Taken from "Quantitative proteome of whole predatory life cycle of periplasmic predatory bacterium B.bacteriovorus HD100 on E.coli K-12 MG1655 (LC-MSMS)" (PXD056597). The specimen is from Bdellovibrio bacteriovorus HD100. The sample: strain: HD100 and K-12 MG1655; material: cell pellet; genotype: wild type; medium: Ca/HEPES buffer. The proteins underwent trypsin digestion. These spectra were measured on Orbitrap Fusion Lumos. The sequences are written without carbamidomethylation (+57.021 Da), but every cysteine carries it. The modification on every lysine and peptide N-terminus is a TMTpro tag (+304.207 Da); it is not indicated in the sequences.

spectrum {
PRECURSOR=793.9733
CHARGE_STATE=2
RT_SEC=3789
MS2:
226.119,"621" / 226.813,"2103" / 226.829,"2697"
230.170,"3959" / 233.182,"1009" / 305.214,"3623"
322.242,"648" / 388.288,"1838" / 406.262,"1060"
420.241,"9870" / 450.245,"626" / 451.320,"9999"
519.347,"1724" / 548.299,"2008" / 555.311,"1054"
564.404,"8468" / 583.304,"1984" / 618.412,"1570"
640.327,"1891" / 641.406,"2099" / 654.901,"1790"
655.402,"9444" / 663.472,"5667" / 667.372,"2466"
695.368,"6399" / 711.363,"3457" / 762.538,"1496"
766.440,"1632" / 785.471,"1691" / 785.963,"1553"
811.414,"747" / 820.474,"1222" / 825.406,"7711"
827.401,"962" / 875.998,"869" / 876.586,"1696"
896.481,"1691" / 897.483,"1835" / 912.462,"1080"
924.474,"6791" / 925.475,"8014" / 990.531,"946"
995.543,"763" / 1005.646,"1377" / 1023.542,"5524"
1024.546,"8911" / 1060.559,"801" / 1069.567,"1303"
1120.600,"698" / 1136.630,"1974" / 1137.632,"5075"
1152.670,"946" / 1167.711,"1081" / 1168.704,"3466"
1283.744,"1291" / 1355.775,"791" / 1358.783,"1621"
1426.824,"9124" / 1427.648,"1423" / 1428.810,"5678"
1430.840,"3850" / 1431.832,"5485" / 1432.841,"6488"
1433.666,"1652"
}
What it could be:
1. DYGANVVLK, probability 0.99
Modifications: only the fixed ones
Molecular formula: C60[13C]14H121N13[15N]4O20
Calculated mass: 1585.9325 Da
Precursor mass error: -0.3 ppm
Explained intensity: 39%
Bonds covered: 8 of 8
Order not shown by the fragments: none
Fragment annotation: 451.32 y1 | 564.40 y2 | 663.47 y3 | 762.54 y4 | 876.59 y5 | 1167.71 y8 | 420.24 b1 | 583.30 b2 | 640.33 b3 | 711.36 b4 | 825.41 b5 | 924.47 b6 | 1023.54 b7 | 1136.63 b8 | 555.31 a2 | 896.48 a6 | 995.54 a7 | 305.21 whole tag | 897.48 a6 isotope